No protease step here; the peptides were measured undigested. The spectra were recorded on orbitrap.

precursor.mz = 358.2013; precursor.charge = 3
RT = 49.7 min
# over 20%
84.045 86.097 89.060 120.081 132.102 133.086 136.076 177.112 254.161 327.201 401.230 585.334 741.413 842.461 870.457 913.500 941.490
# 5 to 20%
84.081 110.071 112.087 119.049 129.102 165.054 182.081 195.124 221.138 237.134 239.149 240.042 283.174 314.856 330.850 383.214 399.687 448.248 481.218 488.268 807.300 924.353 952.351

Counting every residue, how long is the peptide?
It has 9 residues.

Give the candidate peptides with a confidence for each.
#1 RPFSPREAL, probability 0.99

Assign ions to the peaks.
mz,ion
84.045,immonium E-H2O
86.097,immonium L/I
112.087,immonium R-NH3
120.081,immonium F
132.102,y1
237.134,b2-NH3
254.161,b2
383.214,b3-H2O
401.230,b3
585.334,y5
741.413,b6
842.461,a7
870.457,b7
913.500,a8
941.490,b8

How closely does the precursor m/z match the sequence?
A theoretical m/z of 358.2015 puts the error at -0.4 ppm.

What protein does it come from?
Leucine zipper protein 1 (LUZP1, Q86V48), residues 742 to 750.

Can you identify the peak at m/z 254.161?
That's b2 at m/z 254.161, in other words the first 2 residues (RP), charge 1+.